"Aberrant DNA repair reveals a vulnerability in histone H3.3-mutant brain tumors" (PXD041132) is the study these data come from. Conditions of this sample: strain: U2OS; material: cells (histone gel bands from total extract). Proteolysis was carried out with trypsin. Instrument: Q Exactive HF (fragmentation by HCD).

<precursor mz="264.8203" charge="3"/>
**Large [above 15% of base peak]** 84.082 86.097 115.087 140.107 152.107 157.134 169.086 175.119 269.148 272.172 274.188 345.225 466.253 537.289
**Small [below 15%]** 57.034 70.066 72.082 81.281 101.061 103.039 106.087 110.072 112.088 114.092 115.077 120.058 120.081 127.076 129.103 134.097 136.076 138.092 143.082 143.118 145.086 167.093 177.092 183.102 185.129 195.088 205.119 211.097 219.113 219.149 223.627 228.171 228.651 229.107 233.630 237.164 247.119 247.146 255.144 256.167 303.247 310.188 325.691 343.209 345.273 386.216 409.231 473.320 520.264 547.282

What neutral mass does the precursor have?
791.439 Da; that is (m/z − 1.00728) times 3.

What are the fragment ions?
y1 +R (175.119), y2 +P (272.172), y3 +H (409.231), y3^2+ (205.119), y4 +G (466.253), y4^2+ (233.630), y5 +A (537.289), y5^2+ (269.148), y6^2+ +L (325.691), b2 +AA (143.082), b3 +L (256.167), y2-NH3 (255.144), y5-NH3 (520.264), a2 (115.087), a3 (228.171), int. AL-CO (157.134), int. GH-CO (167.093), int. AL (185.129), int. GH (195.088), immonium P (70.066), immonium L/I (86.097), immonium H (110.072), immonium R-NH3 (112.088)

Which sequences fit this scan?
AALAGHPR
ID confidence: almost certain
Next best: -